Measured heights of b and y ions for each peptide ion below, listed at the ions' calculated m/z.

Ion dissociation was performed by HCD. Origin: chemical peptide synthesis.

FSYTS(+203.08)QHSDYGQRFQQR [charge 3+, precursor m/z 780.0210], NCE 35
mz=175.119 | abundance=44 | annotation=y1
mz=235.108 | abundance=21 | annotation=b2
mz=303.178 | abundance=10 | annotation=y2
mz=398.171 | abundance=3 | annotation=b3
mz=431.236 | abundance=8 | annotation=y3
mz=460.246 | abundance=2 | annotation=y7²⁺
mz=499.219 | abundance=9 | annotation=b4
mz=541.778 | abundance=100 | annotation=y8²⁺
mz=578.305 | abundance=20 | annotation=y4
mz=599.292 | abundance=8 | annotation=y9²⁺
mz=642.808 | abundance=32 | annotation=y10²⁺
mz=711.337 | abundance=62 | annotation=y11²⁺
mz=775.366 | abundance=22 | annotation=y12²⁺
mz=919.486 | abundance=3 | annotation=y7
mz=920.422 | abundance=8 | annotation=y13²⁺
mz=970.946 | abundance=3 | annotation=y14²⁺
mz=1054.448 | abundance=18 | annotation=b7
mz=1082.549 | abundance=69 | annotation=y8
mz=1284.608 | abundance=3 | annotation=y10

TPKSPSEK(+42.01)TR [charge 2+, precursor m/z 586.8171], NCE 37
mz=175.119 | abundance=4 | annotation=y1
mz=199.108 | abundance=10 | annotation=b2
mz=276.167 | abundance=1 | annotation=y2
mz=327.203 | abundance=11 | annotation=b3
mz=380.203 | abundance=10 | annotation=y6²⁺
mz=414.235 | abundance=12 | annotation=b4
mz=423.719 | abundance=3 | annotation=y7²⁺
mz=446.272 | abundance=6 | annotation=y3
mz=487.767 | abundance=12 | annotation=y8²⁺
mz=536.293 | abundance=15 | annotation=y9²⁺
mz=575.315 | abundance=2 | annotation=y4
mz=662.347 | abundance=7 | annotation=y5
mz=759.400 | abundance=100 | annotation=y6
mz=846.432 | abundance=83 | annotation=y7
mz=974.527 | abundance=26 | annotation=y8
mz=1071.579 | abundance=2 | annotation=y9

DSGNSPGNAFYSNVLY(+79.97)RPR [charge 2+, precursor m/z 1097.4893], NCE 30
mz=175.119 | abundance=2 | annotation=y1
mz=272.172 | abundance=9 | annotation=y2
mz=428.273 | abundance=2 | annotation=y3
mz=461.163 | abundance=8 | annotation=b5
mz=558.215 | abundance=2 | annotation=b6
mz=671.302 | abundance=15 | annotation=y4
mz=733.353 | abundance=6 | annotation=y11²⁺
mz=784.387 | abundance=15 | annotation=y5
mz=790.375 | abundance=7 | annotation=y12²⁺
mz=800.317 | abundance=6 | annotation=b9
mz=818.885 | abundance=13 | annotation=y13²⁺
mz=867.412 | abundance=79 | annotation=y14²⁺
mz=883.455 | abundance=7 | annotation=y6
mz=910.928 | abundance=20 | annotation=y15²⁺
mz=967.949 | abundance=6 | annotation=y16²⁺
mz=996.460 | abundance=19 | annotation=y17²⁺
mz=997.498 | abundance=10 | annotation=y7
mz=1039.976 | abundance=100 | annotation=y18²⁺
mz=1084.530 | abundance=16 | annotation=y8
mz=1247.593 | abundance=18 | annotation=y9
mz=1394.662 | abundance=9 | annotation=y10
mz=1465.699 | abundance=7 | annotation=y11
mz=1733.816 | abundance=2 | annotation=y14

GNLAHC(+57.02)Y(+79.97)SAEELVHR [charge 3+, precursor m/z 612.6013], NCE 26
mz=172.072 | abundance=21 | annotation=b2
mz=175.119 | abundance=56 | annotation=y1
mz=285.156 | abundance=13 | annotation=b3
mz=312.178 | abundance=46 | annotation=y2
mz=327.190 | abundance=14 | annotation=y5²⁺
mz=391.711 | abundance=14 | annotation=y6²⁺
mz=411.246 | abundance=76 | annotation=y3
mz=524.330 | abundance=55 | annotation=y4
mz=592.216 | abundance=17 | annotation=b10²⁺
mz=653.373 | abundance=83 | annotation=y5
mz=656.737 | abundance=57 | annotation=b11²⁺
mz=740.806 | abundance=53 | annotation=y11²⁺
mz=776.324 | abundance=100 | annotation=y12²⁺
mz=782.416 | abundance=53 | annotation=y6
mz=832.866 | abundance=33 | annotation=y13²⁺
mz=983.344 | abundance=12 | annotation=b8
mz=1054.381 | abundance=56 | annotation=b9
mz=1312.466 | abundance=35 | annotation=b11

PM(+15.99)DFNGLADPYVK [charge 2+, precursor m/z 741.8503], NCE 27
mz=147.113 | abundance=9 | annotation=y1
mz=245.095 | abundance=21 | annotation=b2
mz=246.181 | abundance=12 | annotation=y2
mz=360.122 | abundance=10 | annotation=b3
mz=409.245 | abundance=2 | annotation=y3
mz=506.297 | abundance=100 | annotation=y4
mz=507.191 | abundance=8 | annotation=b4
mz=621.234 | abundance=9 | annotation=b5
mz=621.324 | abundance=8 | annotation=y5
mz=678.255 | abundance=1 | annotation=b6
mz=692.361 | abundance=12 | annotation=y6
mz=693.324 | abundance=6 | annotation=y12²⁺
mz=791.339 | abundance=5 | annotation=b7
mz=805.445 | abundance=5 | annotation=y7
mz=862.467 | abundance=18 | annotation=y8
mz=976.510 | abundance=18 | annotation=y9
mz=977.403 | abundance=50 | annotation=b9
mz=1123.578 | abundance=8 | annotation=y10
mz=1237.519 | abundance=7 | annotation=b11
mz=1238.605 | abundance=23 | annotation=y11
mz=1336.588 | abundance=1 | annotation=b12
mz=1385.641 | abundance=4 | annotation=y12